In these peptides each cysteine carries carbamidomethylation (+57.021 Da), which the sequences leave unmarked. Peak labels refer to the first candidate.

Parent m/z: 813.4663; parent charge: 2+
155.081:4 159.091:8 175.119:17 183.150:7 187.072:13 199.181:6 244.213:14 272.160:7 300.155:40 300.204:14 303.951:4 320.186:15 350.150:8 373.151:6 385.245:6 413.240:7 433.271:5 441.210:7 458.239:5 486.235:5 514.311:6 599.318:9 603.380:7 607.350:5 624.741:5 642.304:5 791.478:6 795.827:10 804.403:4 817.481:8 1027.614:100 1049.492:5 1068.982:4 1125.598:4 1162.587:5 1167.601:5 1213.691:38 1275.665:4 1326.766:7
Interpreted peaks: 1027.614 is y9, 300.155 is b3, 1213.691 is y10, 175.119 is y1, 187.072 is b2, 599.318 is b5, 817.481 is y7, 159.091 is imm W, 603.380 is y5, 413.240 is b4, 1326.766 is y11, 272.160 is a3, 514.311 is y9²⁺, 385.245 is a4, 607.350 is y10²⁺
Candidates, best first: {"GEIIWPIVDTIITR": "near certain, 99%"}
Chemical formula: C76H124N18O21
Theoretical neutral mass: 1624.9188 Da
Share of listed intensity explained: 64%
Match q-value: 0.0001
Observed mass: 1624.918 Da

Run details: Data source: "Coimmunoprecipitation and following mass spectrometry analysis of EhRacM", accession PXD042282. organism=Entamoeba histolytica HM-1:IMSS. Recorded for this sample: strain: HM-1:IMSS; material: trophozoites; genotype: HA-EhRacM overexpression; treatment: DSP crosslinking; medium: BIS medium; extract: anti-HA co-immunoprecipitation eluate. Digestion: trypsin. Instrument = Orbitrap Fusion Lumos.